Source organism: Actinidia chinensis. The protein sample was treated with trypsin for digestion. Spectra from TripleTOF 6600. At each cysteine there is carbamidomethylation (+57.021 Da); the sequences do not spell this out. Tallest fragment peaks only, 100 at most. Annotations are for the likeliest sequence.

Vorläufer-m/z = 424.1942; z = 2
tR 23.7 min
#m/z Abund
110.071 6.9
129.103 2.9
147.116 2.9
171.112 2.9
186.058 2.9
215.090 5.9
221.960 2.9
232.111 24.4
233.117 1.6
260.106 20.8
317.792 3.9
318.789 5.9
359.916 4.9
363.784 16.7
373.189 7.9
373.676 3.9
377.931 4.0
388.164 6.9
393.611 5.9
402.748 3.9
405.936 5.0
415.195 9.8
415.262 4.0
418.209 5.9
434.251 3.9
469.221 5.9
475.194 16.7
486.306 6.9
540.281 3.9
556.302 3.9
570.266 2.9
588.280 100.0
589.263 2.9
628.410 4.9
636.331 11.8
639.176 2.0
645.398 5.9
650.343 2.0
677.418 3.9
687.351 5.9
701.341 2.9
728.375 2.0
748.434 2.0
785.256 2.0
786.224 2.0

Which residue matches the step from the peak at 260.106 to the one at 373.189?
Observed 113.083, residue mass 113.084, matched to leucine or isoleucine (L/I).

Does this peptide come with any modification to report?
Negative.

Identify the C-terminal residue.
Residue: threonine (T).

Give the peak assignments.
388.164 (y3 +MHT), 475.194 (y4 +S), 588.280 (y5 +L), 687.351 (y6 +V), 260.106 (b2 +CV), 373.189 (b3 +L), 570.266 (y5-H2O), 232.111 (a2), 469.221 (int LSMH), 110.071 (H immonium)

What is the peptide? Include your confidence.
CVLSMHT
Match probability: 0.98
Other candidates: none

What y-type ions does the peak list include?
y3, y4, y5 and y6.